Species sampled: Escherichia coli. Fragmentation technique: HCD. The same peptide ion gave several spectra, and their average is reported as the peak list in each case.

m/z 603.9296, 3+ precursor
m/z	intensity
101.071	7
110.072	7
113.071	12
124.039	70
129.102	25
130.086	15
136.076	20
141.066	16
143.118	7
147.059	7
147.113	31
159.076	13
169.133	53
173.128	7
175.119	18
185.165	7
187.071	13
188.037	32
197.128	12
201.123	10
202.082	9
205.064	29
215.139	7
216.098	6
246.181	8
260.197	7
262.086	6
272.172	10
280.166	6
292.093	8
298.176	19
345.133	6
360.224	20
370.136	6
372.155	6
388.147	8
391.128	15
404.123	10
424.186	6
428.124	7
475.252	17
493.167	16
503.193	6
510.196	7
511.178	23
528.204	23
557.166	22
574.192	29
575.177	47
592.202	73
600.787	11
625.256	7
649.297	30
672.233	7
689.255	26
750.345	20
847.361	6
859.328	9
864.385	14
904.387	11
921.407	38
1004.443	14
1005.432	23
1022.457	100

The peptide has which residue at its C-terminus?
Lysine (K).

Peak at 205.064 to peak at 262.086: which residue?
The spacing of 57.022 matches glycine (G), whose residue mass is 57.021.

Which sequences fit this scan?
GM[Oxidation]GESNPVTGNTC[Propionamide]DNVK [0.99]

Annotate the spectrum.
129.102 = y1-18 | 130.086 = y1-17 | 141.066 = b2-64 | 147.113 = y1 | 159.076 = TG internal | 169.133 = PV-28 internal | 173.128 = VT-28 internal | 187.071 = GE internal | 197.128 = PV internal | 201.123 = VT internal | 202.082 = SN internal | 205.064 = b2 | 216.098 = NT internal | 246.181 = y2 | 262.086 = b3 | 280.166 = PVT-18 internal | 298.176 = PVT internal | 360.224 = y3 | 388.147 = GESN internal | 391.128 = b4 | 404.123 = C[Propionamide]DN internal | 424.186 = y7-17^2 | 475.252 = y4 | 503.193 = C[Propionamide]DNV internal | 528.204 = b6-64 | 574.192 = b6-18 | 575.177 = b6-17 | 592.202 = b6 | 600.787 = y11-18^2 | 625.256 = b7-64 | 649.297 = y5 | 672.233 = b7-17 | 689.255 = b7 | 750.345 = y6 | 847.361 = y7-17 | 864.385 = y7 | 904.387 = y8-17 | 921.407 = y8 | 1004.443 = y9-18 | 1005.432 = y9-17 | 1022.457 = y9

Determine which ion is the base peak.
m/z 1022.457 is due to y9, that is, the last 9 residues (TGNTCDNVK), charge 1+.

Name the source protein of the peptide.
Outer membrane protein A (ompA, P0A910), residues 299 to 315.

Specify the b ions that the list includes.
b2, b3, b4, b6 and b7.

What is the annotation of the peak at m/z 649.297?
That's y5 at m/z 649.297, in other words the last 5 residues (CDNVK), charge 1+.